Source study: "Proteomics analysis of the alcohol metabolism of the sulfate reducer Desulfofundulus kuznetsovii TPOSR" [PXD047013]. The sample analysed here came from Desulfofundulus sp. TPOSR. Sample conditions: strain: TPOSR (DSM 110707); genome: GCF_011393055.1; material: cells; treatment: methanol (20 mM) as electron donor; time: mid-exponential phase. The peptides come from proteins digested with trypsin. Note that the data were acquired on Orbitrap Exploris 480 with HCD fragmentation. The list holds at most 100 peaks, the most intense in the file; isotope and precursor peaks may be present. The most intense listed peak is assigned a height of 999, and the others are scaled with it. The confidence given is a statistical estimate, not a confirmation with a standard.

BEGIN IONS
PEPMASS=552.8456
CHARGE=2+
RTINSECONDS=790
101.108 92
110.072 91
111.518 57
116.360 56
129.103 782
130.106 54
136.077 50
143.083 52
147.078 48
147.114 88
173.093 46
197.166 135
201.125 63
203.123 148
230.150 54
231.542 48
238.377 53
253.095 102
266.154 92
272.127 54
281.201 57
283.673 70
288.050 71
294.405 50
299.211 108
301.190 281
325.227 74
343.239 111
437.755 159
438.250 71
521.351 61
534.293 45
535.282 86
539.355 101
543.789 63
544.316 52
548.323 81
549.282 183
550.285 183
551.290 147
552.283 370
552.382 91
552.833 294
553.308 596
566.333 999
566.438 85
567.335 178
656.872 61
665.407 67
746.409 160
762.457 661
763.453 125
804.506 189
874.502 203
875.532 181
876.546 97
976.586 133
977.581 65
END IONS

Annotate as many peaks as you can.
147.114 = y1, 301.190 = y3, 566.333 = y6, 283.673 = y6++, 665.407 = y7, 762.457 = y8, 875.532 = y9, 976.586 = y10, 230.150 = b2, 343.239 = b3, 539.355 = b5, 804.506 = b8, 129.103 = y1-H2O, 325.227 = b3-H2O, 521.351 = b5-H2O, 101.108 = a1, 266.154 = int. PPA, 130.106 = y1-H2O isotope, 567.335 = y6 isotope, 977.581 = y10 isotope

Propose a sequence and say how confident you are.
KTLPVPPAPGK
How sure: secure
Alternatives: -

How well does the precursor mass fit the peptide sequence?
Computed m/z 552.8424, giving +5.8 ppm error.

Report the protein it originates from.
Bacillopeptidase F (SAMN02745219_03208, A0A1M6LPT4, Desulfofundulus thermosubterraneus), residues 31 to 41.

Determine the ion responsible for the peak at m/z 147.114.
m/z 147.114 is due to y1, that is, the last residue (K), charge 1+.

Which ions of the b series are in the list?
b2, b3, b5 and b8.